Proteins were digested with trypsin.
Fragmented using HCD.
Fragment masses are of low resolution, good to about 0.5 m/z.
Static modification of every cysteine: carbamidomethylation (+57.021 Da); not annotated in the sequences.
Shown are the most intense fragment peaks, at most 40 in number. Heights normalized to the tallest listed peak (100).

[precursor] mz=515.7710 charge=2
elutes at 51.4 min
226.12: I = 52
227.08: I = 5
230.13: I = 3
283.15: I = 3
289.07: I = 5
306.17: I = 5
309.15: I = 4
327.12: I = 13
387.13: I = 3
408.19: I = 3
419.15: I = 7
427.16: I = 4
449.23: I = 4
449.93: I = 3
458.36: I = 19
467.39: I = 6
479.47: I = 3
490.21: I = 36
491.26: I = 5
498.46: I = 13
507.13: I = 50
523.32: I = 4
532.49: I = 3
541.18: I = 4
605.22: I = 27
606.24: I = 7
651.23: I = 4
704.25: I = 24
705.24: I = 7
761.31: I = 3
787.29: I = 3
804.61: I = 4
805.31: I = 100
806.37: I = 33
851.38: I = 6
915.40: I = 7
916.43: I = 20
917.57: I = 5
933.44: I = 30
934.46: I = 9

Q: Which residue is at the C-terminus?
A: R, that is, arginine.

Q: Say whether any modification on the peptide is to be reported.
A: No, none to report.

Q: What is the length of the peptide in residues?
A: Length: 9 residues.

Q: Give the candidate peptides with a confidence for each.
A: PQTVDALMR [99%]

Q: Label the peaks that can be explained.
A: 306.17 (y2 +MR); 419.15 (y3 +L); 490.21 (y4 +A); 605.22 (y5 +D); 704.25 (y6 +V); 805.31 (y7 +T); 933.44 (y8 +Q); 226.12 (b2 +PQ); 327.12 (b3 +T); 541.18 (b5 +VD); 289.07 (y2-NH3); 787.29 (y7-H2O); 915.40 (y8-H2O); 916.43 (y8-NH3); 458.36 (y8-H2O++); 309.15 (b3-H2O); 408.19 (b4-H2O); 523.32 (b5-H2O); 507.13 (precursor-H2O++); 491.26 (y4 isotope); 606.24 (y5 isotope); 705.24 (y6 isotope); 806.37 (y7 isotope); 917.57 (y8-NH3 isotope); 934.46 (y8 isotope)

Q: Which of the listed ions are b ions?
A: b2, b3 and b5.

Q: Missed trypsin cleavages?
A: None.